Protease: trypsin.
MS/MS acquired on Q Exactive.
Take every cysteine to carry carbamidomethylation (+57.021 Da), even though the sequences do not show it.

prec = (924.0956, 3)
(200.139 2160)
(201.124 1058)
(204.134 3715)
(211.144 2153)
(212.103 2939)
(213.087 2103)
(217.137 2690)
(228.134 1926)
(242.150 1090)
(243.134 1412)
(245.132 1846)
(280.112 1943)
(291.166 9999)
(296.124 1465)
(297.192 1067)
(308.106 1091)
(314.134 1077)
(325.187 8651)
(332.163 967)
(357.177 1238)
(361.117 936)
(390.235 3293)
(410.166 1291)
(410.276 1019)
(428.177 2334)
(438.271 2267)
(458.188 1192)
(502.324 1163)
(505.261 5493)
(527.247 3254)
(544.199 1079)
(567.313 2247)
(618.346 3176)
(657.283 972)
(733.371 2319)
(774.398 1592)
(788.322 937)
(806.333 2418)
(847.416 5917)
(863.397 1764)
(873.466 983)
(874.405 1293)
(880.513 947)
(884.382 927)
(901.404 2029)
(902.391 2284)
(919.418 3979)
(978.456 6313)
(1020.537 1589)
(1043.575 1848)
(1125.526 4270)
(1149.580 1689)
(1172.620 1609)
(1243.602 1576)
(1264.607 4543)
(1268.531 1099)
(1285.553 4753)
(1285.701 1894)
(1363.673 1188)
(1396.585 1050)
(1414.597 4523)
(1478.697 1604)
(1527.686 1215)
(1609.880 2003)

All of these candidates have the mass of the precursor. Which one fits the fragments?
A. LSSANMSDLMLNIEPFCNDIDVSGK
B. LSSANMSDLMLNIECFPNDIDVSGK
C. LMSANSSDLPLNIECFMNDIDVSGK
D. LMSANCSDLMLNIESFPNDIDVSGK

C: LMSANSSDLPLNIECFMNDIDVSGK.

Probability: 0.99
What each peak is: 200.139 internal LN-CO; 204.134 y2; 211.144 internal LP; 217.137 a2; 228.134 internal LN; 243.134 internal IE; 245.132 b2; 280.112 internal CF-CO; 291.166 y3; 308.106 internal CF; 325.187 internal PLN; 332.163 b3; 357.177 internal NIE; 361.117 internal MND; 390.235 y4; 438.271 internal LPLN; 458.188 internal NDID; 505.261 y5; 567.313 internal PLNIE; 618.346 y6; 733.371 y7; 788.322 b8-H2O; 806.333 b8; 847.416 y8; 901.404 b9-H2O; 902.391 b9-NH3; 919.418 b9; 978.456 y9; 1125.526 y10; 1243.602 b12; 1268.531 y11-NH3; 1285.553 y11; 1396.585 y12-H2O; 1414.597 y12; 1527.686 y13